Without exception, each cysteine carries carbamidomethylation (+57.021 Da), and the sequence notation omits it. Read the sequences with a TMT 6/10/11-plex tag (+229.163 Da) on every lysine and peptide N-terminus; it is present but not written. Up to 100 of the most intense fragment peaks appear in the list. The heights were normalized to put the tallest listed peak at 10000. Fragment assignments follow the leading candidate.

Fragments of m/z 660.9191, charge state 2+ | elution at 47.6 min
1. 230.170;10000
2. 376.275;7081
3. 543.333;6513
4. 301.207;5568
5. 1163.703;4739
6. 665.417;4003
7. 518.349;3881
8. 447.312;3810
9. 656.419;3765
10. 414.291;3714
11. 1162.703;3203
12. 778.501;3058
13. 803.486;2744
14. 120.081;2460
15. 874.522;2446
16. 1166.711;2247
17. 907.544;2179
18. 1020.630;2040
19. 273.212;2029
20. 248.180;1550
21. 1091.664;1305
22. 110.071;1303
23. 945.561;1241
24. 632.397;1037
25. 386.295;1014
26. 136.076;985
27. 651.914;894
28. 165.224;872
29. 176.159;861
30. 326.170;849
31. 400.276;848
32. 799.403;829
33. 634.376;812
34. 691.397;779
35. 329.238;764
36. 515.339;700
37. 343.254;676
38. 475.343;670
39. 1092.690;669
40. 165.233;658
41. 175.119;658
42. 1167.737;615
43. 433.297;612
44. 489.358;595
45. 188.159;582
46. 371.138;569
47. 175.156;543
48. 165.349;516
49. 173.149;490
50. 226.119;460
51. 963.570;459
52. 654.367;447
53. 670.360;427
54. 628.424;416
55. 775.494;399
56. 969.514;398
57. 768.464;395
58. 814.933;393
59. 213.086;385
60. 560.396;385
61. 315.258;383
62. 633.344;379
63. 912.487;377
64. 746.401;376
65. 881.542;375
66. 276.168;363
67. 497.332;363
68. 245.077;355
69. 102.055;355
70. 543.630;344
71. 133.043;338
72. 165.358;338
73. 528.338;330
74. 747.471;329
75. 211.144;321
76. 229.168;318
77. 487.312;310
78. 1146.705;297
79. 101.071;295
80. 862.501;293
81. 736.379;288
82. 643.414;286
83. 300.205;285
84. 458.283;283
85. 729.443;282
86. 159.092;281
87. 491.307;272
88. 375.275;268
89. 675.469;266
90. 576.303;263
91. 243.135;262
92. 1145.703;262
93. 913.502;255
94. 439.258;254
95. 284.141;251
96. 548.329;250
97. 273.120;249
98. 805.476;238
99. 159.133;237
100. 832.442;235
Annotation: 102.055 immonium E | 120.081 immonium F | 230.170 intact tag | 243.135 internal LE | 273.212 a1 | 301.207 b1 | 376.275 y1 | 386.295 a2 | 414.291 b2 | 447.312 y2 | 515.339 a3 | 518.349 y3 | 543.333 b3 | 628.424 a4 | 651.914 p-H2O++ | 656.419 b4 | 665.417 y4 | 775.494 a5 | 778.501 y5 | 803.486 b5 | 874.522 b6 | 907.544 y6 | 945.561 b7 | 1020.630 y7
Proposed peptide: ALELFAAK, very high, 99%
Elemental formula: C57[13C]8H107N11[15N]2O15 | Monoisotopic mass: 1319.8219 Da | Share of listed intensity explained: 61% | Source protein: NADH-quinone oxidoreductase subunit NuoB (nuoB, A0A6M4X5I3) | Position in protein: 137-144 | Residues whose order the peaks leave open: none

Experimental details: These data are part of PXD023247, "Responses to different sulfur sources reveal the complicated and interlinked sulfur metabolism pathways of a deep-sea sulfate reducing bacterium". Sample organism: Oceanidesulfovibrio marinus. The sample: run type: fraction series; strain: CS1; material: cells. Proteins were subjected to digestion with trypsin. MS instrument: Q Exactive Plus | fragmentation: HCD.